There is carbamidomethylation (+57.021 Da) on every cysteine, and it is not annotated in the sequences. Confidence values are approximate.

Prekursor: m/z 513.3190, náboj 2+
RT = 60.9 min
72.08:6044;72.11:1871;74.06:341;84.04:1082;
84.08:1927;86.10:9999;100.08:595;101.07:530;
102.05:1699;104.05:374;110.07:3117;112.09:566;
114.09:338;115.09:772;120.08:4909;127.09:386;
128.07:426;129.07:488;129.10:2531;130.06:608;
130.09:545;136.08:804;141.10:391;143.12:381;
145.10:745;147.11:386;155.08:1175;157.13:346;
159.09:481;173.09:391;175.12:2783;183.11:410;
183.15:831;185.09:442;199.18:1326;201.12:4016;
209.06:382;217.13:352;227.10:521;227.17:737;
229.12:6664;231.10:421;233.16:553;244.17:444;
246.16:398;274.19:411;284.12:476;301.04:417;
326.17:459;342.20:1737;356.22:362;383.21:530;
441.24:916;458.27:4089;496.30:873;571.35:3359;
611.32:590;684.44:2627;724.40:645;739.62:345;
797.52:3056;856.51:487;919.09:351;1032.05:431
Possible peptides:
  VELILPSVR 0.99
Formula: C47H84N12O13
Monoisotopic mass: 1024.6281 Da
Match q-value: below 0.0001
Neutral mass: 1024.623 Da
Explained peaks:
imm(V): 72.08
imm(E-H2O): 84.04
imm(L/I): 86.10
imm(E): 102.05
imm(R-NH3): 112.09
y1: 175.12
int(PS): 185.09
int(LI-CO): 199.18
a2: 201.12
int(LI): 227.17
b2: 229.12
y2: 274.19
b3: 342.20
int(ELI): 356.22
y4-NH3: 441.24
y4: 458.27
y5: 571.35
y6: 684.44
y7: 797.52

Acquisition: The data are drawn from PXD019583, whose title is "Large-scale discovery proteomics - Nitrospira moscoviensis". The sample was taken from Nitrospira moscoviensis. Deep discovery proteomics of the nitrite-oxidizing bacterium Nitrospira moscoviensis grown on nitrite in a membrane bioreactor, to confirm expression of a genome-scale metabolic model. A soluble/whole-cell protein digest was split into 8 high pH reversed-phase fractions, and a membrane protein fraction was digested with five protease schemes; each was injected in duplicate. Sample conditions: run type: fraction series; strain: M-1; genome: NZ_CP011801.1; material: cells; medium: NOB mineral salts medium with nitrite; setting: membrane bioreactor, steady state; extract: soluble protein fraction, high pH reversed-phase fractionated; fraction: high pH fraction 6. Proteins were proteolysed with trypsin. Spectrometer: Q Exactive.